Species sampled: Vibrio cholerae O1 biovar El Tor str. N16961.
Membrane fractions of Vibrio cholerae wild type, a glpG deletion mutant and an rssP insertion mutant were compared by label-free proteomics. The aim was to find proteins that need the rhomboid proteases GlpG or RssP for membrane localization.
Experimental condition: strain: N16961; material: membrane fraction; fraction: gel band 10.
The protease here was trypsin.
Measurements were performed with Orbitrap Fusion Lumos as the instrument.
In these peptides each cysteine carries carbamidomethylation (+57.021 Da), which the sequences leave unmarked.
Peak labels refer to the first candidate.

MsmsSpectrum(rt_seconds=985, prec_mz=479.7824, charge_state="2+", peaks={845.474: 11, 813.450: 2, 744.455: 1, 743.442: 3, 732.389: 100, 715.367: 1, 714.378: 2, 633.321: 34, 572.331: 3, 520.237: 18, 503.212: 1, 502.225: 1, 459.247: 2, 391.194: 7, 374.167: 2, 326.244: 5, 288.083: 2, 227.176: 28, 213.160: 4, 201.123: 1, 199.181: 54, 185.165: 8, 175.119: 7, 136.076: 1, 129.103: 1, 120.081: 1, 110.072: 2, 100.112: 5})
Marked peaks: 175.12 -> y1, 391.19 -> y3, 520.24 -> y4, 633.32 -> y5, 732.39 -> y6, 845.47 -> y7, 227.18 -> b2, 326.24 -> b3, 374.17 -> y3-NH3, 502.23 -> y4-H2O, 503.21 -> y4-NH3, 714.38 -> y6-H2O, 715.37 -> y6-NH3, 199.18 -> a2, 185.17 -> int. IV-CO, 213.16 -> int. IV
Potential peptides: {"IIVIESER": 0.99}
Modified residues: none
Elemental formula: C42H75N11O14
Mass error: +0.8 ppm
Backbone bonds with an ion: 6 of 7